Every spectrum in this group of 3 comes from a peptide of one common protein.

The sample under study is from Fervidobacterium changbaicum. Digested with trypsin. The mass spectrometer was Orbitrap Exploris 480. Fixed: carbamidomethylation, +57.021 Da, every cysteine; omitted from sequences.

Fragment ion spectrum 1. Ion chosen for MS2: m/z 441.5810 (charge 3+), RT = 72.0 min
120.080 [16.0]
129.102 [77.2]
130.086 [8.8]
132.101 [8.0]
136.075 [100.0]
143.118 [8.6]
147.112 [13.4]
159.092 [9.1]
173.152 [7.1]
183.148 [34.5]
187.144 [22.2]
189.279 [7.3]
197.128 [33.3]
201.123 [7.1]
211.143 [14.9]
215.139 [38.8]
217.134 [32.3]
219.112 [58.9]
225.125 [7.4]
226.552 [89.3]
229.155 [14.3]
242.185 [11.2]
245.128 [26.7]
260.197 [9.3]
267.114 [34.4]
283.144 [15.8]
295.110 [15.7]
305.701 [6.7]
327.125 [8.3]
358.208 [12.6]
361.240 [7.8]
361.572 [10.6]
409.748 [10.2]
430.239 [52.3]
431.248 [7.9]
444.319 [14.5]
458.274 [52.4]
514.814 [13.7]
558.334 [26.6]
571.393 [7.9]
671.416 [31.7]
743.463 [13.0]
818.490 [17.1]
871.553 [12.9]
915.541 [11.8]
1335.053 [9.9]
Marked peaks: 430.239 (y(4)+) | 558.334 (y(5)+) | 671.416 (y(6)+) | 818.490 (y(7)+) | 409.748 (y(7)++) | 915.541 (y(8)+) | 458.274 (y(8)++) | 514.814 (y(9)++) | 295.110 (b(2)+) | 267.114 (a(2)+) | 358.208 (int LPF) | 120.080 (imm F) | 136.075 (imm Y)
Candidates:
1. YMLPFLKPTGR | high

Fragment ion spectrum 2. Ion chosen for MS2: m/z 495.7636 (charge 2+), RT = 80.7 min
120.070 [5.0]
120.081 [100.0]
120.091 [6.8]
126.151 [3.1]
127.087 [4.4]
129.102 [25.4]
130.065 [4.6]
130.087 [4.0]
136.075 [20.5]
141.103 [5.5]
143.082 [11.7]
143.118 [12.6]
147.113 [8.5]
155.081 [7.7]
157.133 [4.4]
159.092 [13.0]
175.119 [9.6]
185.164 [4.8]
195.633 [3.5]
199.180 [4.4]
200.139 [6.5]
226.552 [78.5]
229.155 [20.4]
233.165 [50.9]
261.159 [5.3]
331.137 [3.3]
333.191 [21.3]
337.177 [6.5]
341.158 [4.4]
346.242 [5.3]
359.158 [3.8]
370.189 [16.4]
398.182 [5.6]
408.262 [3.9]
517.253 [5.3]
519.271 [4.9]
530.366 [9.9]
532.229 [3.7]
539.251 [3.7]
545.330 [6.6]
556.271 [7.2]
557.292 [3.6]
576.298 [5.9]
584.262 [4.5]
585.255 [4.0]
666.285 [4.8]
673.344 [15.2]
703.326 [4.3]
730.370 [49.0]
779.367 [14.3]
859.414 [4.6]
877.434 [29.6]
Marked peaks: 147.113 (y(1)+) | 333.191 (y(2)+) | 519.271 (y(3)+) | 576.298 (y(4)+) | 673.344 (y(5)+) | 337.177 (y(5)++) | 730.370 (y(6)+) | 877.434 (y(7)+) | 261.159 (b(2)+) | 129.102 (y(1)-H2O+) | 130.087 (y(1)-NH3+) | 233.165 (a(2)+) | 127.087 (int GP-CO) | 155.081 (int GP) | 341.158 (int PGW) | 398.182 (int GPGW) | 120.081 (imm F) | 159.092 (imm W)
Candidates:
1. IFGPGWWK | high

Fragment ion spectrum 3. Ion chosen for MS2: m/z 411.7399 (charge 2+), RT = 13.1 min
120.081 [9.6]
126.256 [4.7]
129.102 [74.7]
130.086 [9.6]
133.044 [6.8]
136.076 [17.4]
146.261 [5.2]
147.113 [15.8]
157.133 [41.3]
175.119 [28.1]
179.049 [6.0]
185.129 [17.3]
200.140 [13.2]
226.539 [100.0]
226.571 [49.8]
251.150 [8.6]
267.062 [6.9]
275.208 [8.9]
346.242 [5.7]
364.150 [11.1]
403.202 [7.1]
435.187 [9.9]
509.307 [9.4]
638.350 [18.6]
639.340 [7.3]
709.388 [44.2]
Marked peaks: 147.113 (y(1)+) | 275.208 (y(2)+) | 346.242 (y(3)+) | 509.307 (y(4)+) | 638.350 (y(5)+) | 709.388 (y(6)+) | 185.129 (b(2)+) | 129.102 (y(1)-H2O+) | 130.086 (y(1)-NH3+) | 157.133 (a(2)+) | 364.150 (int AEY) | 435.187 (int AEYA) | 136.076 (imm Y)
Candidates:
1. LAEYAKK | high

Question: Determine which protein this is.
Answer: Peptide ABC transporter substrate-binding protein (CBS1_08895, A0ABX5QU77).

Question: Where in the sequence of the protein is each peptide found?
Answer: LAEYAKK (381-387), IFGPGWWK (402-409), YMLPFLKPTGR (613-623).

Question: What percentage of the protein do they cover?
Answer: 26 of 624 residues; coverage 4%.